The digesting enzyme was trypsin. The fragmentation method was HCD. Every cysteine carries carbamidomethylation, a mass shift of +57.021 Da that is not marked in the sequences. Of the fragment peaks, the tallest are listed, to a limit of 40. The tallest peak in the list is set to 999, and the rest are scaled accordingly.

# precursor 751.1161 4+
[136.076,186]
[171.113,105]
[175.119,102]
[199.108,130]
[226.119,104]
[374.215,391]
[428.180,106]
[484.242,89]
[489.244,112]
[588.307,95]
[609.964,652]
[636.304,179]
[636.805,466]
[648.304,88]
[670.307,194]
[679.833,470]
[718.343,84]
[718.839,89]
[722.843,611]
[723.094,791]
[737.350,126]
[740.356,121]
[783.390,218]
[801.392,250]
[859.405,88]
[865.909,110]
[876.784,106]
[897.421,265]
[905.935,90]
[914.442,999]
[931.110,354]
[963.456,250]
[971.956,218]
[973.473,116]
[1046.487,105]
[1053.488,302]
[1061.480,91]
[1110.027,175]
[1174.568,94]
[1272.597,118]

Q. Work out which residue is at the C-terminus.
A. R, arginine.

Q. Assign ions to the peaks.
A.
y1: 175.119
y3: 374.215
y4: 489.244
y5: 588.307
y11^2: 679.833
y12^2: 737.350
y13^2: 801.392
y14^2: 865.909
y15^2: 914.442
y15^3: 609.964
y16^2: 971.956
y16^3: 648.304
y17^2: 1053.488
y18^2: 1110.027
y18^3: 740.356
y21^3: 859.405
y22^3: 897.421
y23^3: 931.110
y24^3: 963.456
y24^4: 722.843
b6: 670.307
b7: 783.390
b10: 1174.568
y15-NH3^2: 905.935
int(PT-CO): 171.113
int(PT): 199.108
int(PTND): 428.180
immonium Y: 136.076
y24^4 isotope: 723.094

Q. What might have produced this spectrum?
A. IPTNDELLYDPEKDNRDQAWVDAQR
How sure: confident, 99%